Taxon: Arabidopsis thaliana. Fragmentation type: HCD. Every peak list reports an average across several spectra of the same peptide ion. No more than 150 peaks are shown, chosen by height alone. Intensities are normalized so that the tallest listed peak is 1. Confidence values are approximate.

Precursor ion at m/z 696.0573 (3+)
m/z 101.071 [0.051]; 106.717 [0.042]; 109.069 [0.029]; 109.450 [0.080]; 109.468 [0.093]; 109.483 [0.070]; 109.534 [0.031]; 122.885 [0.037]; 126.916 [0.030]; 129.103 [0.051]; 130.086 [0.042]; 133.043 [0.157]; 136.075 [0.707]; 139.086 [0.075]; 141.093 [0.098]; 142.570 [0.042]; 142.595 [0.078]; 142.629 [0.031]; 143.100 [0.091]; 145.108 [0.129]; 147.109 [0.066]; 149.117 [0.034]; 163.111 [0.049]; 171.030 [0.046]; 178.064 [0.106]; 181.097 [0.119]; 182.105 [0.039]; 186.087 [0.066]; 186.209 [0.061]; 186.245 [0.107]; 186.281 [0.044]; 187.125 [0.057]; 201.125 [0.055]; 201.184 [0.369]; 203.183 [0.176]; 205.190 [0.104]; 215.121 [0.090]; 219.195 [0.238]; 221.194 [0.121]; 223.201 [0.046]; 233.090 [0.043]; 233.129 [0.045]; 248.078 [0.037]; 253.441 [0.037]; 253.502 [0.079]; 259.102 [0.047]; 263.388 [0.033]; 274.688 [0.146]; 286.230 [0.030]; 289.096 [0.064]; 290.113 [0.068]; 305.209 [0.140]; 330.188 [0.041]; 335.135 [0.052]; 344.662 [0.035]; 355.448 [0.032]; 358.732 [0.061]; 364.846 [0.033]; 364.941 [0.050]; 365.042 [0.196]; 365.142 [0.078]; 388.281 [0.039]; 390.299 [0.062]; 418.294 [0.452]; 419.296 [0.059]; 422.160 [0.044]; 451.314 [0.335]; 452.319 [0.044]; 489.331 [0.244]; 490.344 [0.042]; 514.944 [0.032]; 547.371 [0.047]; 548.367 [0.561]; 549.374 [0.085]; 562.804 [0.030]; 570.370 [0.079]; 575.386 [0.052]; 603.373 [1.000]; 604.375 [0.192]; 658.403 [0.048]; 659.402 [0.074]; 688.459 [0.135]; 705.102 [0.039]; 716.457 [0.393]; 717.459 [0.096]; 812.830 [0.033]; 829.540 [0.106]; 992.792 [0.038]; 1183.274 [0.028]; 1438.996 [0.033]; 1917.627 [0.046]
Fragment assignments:
y1: 451.314
y2: 548.367
y2++: 274.688
b1: 418.294
b2: 489.331
b3: 603.373
b4: 716.457
b5: 829.540
y3-NH3: 659.402
a1: 390.299
a4: 688.459
internal AN: 186.087
internal LS: 201.125
internal SGN: 259.102
internal C(cam)Q: 289.096
internal GNY: 335.135
internal SGNY: 422.160
imm(Q): 101.071
imm(C(cam)): 133.043
imm(Y): 136.075
intact tag: 305.209
b1 isotope: 419.296
y1 isotope: 452.319
y2 isotope: 549.374
b3 isotope: 604.375
b4 isotope: 717.459
Candidates:
1. (itraq8)-IANILSGNYC(cam)QPK(itraq8), almost certain
Mods: an iTRAQ 8-plex tag on the N-terminus, carbamidomethylation on C10 and an iTRAQ 8-plex tag on K13 | Elemental formula: C78[13C]14H152N24[15N]2O26S | Theoretical neutral mass: 2085.1502 Da | Source protein: PsbP domain-containing protein 6, chloroplastic (PPD6, Q9LXX5) | Location: 119-131 | Protein's organism: Arabidopsis thaliana | Order not fixed by the main ion series: S6-Q11